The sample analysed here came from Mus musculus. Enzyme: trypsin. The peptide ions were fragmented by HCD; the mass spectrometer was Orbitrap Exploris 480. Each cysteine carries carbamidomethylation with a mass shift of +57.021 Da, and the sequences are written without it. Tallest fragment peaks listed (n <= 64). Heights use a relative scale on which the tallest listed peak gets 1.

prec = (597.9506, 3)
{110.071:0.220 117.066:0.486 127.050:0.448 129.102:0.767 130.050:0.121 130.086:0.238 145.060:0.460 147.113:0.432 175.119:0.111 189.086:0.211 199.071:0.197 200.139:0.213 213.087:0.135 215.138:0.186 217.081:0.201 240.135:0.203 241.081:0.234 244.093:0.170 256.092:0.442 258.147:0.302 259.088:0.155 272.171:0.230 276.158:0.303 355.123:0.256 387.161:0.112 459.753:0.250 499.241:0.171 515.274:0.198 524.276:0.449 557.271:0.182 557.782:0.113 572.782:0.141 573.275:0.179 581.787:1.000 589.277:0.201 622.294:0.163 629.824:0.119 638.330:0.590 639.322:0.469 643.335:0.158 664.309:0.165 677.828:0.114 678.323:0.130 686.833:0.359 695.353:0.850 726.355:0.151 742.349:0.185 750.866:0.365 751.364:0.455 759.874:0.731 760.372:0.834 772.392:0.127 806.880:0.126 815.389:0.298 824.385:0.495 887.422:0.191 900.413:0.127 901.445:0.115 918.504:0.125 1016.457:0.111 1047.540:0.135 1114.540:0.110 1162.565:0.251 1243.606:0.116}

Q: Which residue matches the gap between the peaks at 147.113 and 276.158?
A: The spacing of 129.045 matches glutamate (E), whose residue mass is 129.043.

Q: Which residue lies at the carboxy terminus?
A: Lysine [K].

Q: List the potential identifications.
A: GSEENLDETREQKEK (confidence 0.99)

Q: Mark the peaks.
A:
y1 147.113
y2 276.158
y7 918.504
y7++ 459.753
y8 1047.540
y8++ 524.276
y9 1162.565
y9++ 581.787
y10++ 638.330
y11++ 695.353
y12++ 759.874
y13++ 824.385
b2 145.060
y1-H2O 129.102
y1-NH3 130.086
y2-H2O 258.147
y4-NH3 515.274
y5-H2O 643.335
y9-H2O++ 572.782
y9-NH3++ 573.275
y10-NH3++ 629.824
y11-NH3++ 686.833
y12-H2O++ 750.866
y12-NH3++ 751.364
y13-H2O++ 815.389
b2-H2O 127.050
b3-H2O 256.092
a2 117.066
internal SE-CO 189.086
internal SE-H2O 199.071
internal SE 217.081
internal EN 244.093
y12++ iso1 760.372

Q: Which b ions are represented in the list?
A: b2.